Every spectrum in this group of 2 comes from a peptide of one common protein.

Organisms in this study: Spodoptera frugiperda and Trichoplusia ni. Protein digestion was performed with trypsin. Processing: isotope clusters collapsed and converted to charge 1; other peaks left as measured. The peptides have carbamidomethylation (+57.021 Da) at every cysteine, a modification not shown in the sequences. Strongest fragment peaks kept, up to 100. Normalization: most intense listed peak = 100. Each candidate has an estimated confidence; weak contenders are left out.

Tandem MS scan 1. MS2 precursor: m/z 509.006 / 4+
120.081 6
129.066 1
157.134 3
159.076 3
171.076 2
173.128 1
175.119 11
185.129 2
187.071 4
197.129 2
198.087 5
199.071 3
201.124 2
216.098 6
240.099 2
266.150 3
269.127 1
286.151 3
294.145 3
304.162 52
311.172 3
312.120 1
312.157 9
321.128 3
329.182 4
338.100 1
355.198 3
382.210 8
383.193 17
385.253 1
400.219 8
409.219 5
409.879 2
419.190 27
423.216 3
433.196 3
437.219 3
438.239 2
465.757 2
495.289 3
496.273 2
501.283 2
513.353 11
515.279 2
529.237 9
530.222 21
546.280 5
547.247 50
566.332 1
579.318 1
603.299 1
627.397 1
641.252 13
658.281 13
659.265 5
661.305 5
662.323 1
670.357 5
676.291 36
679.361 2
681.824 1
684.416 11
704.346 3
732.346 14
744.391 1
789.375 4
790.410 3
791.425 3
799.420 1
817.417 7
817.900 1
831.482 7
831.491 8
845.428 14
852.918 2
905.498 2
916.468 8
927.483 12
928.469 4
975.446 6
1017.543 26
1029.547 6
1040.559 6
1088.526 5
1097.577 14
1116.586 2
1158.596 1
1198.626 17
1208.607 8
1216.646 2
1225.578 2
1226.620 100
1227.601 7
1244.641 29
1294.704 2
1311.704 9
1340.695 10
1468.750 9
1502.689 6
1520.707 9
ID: QSLAIASHHLGEIEQDER (prob. 0.99)
Fragment assignments: 157.134 = int(LA-CO) | 159.076 = int(AS) | 173.128 = int(SL-CO) | 175.119 = y1 | 185.129 = int(LA) | 187.071 = int(GE) | 198.087 = b2-H2O | 199.071 = b2-NH3 | 201.124 = int(SL) | 216.098 = b2 | 286.151 = y2-H2O | 304.162 = y2 | 311.172 = b3-H2O | 312.157 = b3-NH3 | 329.182 = b3 | 382.210 = b4-H2O | 383.193 = b4-NH3 | 400.219 = b4 | 409.219 = int(IASH) | 419.190 = y3 | 433.196 = int(ASHH) | 495.289 = b5-H2O | 496.273 = b5-NH3 | 529.237 = y4-H2O | 530.222 = y4-NH3 | 547.247 = y4 | 566.332 = b6-H2O | 658.281 = y5-H2O | 659.265 = y5-NH3 | 670.357 = b13-H2O++ | 676.291 = y5 | 679.361 = b13++ | 681.824 = y11++ | 789.375 = y6 | 852.918 = y15++ | 927.483 = b9-H2O | 928.469 = b9-NH3 | 975.446 = y8 | 1040.559 = b10-H2O | 1088.526 = y9 | 1097.577 = b11-H2O | 1216.646 = a12 | 1225.578 = y10 | 1226.620 = b12-H2O | 1227.601 = b12-NH3 | 1244.641 = b12 | 1340.695 = b13-NH3 | 1468.750 = b14-H2O | 1502.689 = y13-H2O | 1520.707 = y13

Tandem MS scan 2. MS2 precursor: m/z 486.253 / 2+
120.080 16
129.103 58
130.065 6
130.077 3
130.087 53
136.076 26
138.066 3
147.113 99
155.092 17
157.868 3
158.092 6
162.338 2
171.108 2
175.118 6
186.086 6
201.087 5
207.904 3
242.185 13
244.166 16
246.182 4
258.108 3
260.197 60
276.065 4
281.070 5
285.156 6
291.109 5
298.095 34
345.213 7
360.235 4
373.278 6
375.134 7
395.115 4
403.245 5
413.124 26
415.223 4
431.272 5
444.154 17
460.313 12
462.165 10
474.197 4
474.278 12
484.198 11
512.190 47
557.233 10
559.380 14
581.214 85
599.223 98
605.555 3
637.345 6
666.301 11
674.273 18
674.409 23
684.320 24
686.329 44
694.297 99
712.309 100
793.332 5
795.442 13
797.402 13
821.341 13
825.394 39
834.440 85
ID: HCDVSILK (prob. 0.99)
Fragment assignments: 129.103 = y1-H2O | 130.087 = y1-NH3 | 147.113 = y1 | 242.185 = y2-H2O | 260.197 = y2 | 276.065 = int(CD) | 291.109 = b5-H2O++ | 298.095 = b2 | 373.278 = y3 | 375.134 = int(CDV) | 395.115 = b3-H2O | 413.124 = b3 | 460.313 = y4 | 462.165 = int(CDVS) | 484.198 = a4 | 512.190 = b4 | 559.380 = y5 | 581.214 = b5-H2O | 599.223 = b5 | 674.409 = y6 | 694.297 = b6-H2O | 712.309 = b6 | 797.402 = a7 | 825.394 = b7 | 834.440 = y7

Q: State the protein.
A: DNA primase large subunit (LOC113501495, A0A7E5WDG2, Trichoplusia ni).

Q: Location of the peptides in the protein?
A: QSLAIASHHLGEIEQDER (236-253), HCDVSILK (392-399).

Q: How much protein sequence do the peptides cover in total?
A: Coverage = 26/491 residues = 5%.